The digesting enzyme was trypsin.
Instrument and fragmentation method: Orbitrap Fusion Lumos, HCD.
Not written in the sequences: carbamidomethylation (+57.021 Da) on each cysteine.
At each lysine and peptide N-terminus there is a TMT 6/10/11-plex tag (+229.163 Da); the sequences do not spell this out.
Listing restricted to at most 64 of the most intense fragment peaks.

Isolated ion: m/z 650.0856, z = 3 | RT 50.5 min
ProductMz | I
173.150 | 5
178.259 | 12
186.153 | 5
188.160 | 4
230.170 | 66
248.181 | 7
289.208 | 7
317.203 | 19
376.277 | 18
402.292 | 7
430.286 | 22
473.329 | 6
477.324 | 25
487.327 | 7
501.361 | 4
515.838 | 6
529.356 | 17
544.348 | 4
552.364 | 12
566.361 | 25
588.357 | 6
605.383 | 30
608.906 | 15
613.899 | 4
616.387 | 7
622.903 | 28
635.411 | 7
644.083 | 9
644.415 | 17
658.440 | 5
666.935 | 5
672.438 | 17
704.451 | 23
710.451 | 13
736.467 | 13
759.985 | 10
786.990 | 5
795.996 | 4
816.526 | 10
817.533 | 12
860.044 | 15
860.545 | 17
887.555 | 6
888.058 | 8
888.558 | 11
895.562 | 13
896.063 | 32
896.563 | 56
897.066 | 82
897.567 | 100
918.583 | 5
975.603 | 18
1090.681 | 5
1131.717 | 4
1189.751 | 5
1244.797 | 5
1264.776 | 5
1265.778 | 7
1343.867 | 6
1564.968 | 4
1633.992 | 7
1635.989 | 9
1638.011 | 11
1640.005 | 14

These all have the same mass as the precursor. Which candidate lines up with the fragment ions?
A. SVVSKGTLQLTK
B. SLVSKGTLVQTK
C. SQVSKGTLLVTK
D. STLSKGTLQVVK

Option B. Compare the matched b and y ions: 6 for A, 25 for B, 6 for C and 4 for D.

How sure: secure
Fragment assignments: 230.17 cleaved tag, 605.38 y3, 622.90 b8^2, 566.36 b7^2, 477.32 y2, 704.45 y4, 430.29 b2, 317.20 b1, 376.28 y1, 975.60 y7, 672.44 b9^2, 644.42 p-NH3^3, 529.36 b3, 736.47 b10^2, 710.45 y9^2, 817.53 y5, 816.53 y11^2, 759.99 y10^2, 644.08 p-H2O^3, 402.29 a2, 616.39 b4, 487.33 b5^2, 289.21 a1, 588.36 y3-NH3, 515.84 b6^2, 1343.87 b9, 918.58 y6, 666.94 y8^2, 1244.80 b8, 786.99 b11^2, 613.90 b8-H2O^2, 1131.72 b7, 501.36 a3